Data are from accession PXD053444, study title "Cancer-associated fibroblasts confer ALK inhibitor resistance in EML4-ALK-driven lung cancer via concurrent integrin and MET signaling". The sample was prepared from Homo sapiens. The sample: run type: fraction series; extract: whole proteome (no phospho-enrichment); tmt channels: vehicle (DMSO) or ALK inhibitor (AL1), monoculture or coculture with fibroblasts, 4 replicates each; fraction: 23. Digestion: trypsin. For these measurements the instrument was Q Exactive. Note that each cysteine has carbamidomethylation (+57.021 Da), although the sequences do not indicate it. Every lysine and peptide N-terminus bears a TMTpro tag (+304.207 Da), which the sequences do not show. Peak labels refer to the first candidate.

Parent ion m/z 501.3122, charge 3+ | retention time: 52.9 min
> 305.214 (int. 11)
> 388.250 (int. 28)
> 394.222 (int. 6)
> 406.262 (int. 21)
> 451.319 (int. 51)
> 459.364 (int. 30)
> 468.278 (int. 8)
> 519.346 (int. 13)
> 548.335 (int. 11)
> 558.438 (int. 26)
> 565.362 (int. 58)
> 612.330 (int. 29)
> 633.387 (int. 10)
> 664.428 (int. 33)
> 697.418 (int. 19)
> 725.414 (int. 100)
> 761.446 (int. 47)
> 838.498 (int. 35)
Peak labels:
725.414  b4
565.362  y2
451.319  y1
838.498  b5
664.428  y3
612.330  b3
697.418  a4
548.335  y2-17
305.214  whole tag
468.278  b1
ID: YSGLIVNK
Reliability: firm, 99%
From protein: Dipeptidyl peptidase 9 (DPP9, Q86TI2); Protein positions: 44-51